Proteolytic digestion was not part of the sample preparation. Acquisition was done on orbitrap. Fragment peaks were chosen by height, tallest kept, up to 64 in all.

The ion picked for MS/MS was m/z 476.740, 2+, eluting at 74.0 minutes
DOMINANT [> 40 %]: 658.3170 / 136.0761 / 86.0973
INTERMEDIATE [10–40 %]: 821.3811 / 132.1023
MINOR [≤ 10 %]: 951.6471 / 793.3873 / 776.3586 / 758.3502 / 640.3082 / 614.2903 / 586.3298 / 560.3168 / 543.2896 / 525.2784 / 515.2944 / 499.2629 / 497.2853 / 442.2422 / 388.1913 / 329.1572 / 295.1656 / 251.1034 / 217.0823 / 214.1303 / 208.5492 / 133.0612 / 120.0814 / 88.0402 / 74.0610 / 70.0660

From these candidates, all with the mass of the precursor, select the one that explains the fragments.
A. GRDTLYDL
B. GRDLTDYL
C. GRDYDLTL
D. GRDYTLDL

The answer is B. In terms of matched b and y ions, the counts are 5 for A, 8 for B, 4 for C and 4 for D.

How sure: very strong, 99%
Fragment assignments:
mz,ion
658.3170,b6
136.0761,immonium Y
86.0973,immonium L/I
132.1023,y1
821.3811,b7
295.1656,y2
442.2422,b4
543.2896,b5
329.1572,b3
515.2944,a5
525.2784,b5-18
793.3873,a7
88.0402,immonium D
74.0610,immonium T
640.3082,b6-18
214.1303,b2
217.0823,internal TD